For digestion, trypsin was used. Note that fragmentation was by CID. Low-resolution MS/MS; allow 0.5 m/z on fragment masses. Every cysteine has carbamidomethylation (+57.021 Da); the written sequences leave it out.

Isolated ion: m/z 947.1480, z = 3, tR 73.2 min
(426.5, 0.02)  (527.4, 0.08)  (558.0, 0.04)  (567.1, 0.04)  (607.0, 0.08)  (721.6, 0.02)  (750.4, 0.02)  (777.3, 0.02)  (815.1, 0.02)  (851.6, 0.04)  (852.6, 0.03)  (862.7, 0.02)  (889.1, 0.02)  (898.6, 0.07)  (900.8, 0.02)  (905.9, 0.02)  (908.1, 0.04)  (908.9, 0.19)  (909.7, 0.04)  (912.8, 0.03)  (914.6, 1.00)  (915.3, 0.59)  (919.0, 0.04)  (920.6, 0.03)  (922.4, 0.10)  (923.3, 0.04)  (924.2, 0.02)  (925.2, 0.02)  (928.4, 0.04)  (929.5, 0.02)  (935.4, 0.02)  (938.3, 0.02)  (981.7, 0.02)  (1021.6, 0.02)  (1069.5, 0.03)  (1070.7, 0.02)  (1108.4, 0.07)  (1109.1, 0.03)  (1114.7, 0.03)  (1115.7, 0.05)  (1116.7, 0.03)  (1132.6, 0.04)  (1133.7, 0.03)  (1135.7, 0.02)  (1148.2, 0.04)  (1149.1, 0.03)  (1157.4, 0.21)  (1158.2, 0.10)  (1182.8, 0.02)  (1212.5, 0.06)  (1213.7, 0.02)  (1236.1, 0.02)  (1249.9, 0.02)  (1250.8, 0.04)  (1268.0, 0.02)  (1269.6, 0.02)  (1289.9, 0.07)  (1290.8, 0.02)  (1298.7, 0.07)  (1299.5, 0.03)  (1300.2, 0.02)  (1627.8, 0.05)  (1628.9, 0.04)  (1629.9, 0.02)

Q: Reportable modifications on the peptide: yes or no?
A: Yes - phosphorylation on S18.

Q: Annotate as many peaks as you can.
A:
m/z 851.6: y_8
m/z 1115.7: y_10 +PS(ph)
m/z 607.0: y_11^2 +P
m/z 721.6: y_13^2 +TQ
m/z 1182.8: b_11
m/z 1269.6: b_12 +S
m/z 750.4: b_14^2 +ET
m/z 1627.8: b_15 +Q
m/z 920.6: y_9-98
m/z 1114.7: y_11-98
m/z 558.0: y_11-98^2
m/z 1249.9: b_24-98^2
m/z 1157.4: y_22^2 or b_21^2
m/z 914.6: parent-98^3
m/z 852.6: y_8+i
m/z 1116.7: y_10+i
m/z 1628.9: b_15+i

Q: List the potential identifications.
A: RLQESPSLSALSETQPPS(ph)PARPSVPK (very strong, 98%)

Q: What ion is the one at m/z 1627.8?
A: m/z 1627.8 is b_15: the first 15 residues (RLQESPSLSALSETQ), charge 1+.

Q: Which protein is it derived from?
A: Striated muscle-specific serine/threonine-protein kinase (Speg, Q62407), residues 2165 to 2190.

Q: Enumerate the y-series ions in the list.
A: y8, y10, y11 and y13.